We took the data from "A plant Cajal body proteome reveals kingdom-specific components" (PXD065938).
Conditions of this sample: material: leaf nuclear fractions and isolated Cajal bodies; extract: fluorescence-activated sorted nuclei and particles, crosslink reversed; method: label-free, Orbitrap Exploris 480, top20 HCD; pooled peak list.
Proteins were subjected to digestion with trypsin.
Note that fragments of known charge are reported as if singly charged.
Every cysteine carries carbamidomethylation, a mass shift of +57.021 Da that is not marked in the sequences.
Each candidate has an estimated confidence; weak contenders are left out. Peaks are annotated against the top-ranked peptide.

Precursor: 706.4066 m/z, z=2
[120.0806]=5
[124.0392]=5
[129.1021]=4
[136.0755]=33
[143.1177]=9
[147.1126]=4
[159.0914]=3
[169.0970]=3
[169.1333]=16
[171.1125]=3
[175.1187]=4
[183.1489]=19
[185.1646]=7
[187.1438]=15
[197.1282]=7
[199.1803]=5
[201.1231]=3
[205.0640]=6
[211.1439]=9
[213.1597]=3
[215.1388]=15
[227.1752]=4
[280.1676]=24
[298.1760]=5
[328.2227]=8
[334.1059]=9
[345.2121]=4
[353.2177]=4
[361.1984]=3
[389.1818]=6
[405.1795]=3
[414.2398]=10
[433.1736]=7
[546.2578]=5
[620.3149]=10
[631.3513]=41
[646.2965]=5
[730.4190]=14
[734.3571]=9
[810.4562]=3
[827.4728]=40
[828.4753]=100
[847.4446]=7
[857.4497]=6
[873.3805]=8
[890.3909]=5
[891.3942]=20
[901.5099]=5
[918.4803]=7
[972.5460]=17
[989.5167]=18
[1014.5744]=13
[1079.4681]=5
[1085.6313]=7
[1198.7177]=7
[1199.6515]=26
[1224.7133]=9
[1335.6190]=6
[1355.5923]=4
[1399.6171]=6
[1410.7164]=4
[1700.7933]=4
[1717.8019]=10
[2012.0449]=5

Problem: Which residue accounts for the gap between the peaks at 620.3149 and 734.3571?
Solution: Spacing 114.0422 -> asparagine (N), residue mass 114.0429.

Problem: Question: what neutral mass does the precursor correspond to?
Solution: In daltons, 1410.799, from (m/z − 1.00728) × 2.

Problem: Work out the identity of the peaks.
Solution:
175.1187: y(1)
620.3149: y(5)
734.3571: y(6)
847.4446: y(7)
918.4803: y(8)
989.5167: y(9)
1199.6515: y(11)
213.1597: b(2)
185.1646: a(2)
136.0755: imm Y

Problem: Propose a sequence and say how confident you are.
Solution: IVPIAALNPYQGR
Confidence in the match: secure

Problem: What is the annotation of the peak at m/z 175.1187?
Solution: It is y(1) at m/z 175.1187: the last residue (R), charge 1+.

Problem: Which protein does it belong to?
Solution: Replication protein A subunit (LOC104237260, A0A1U7XFL7, Nicotiana sylvestris), residues 258 to 270; the same sequence is also encoded elsewhere (other genes: 2).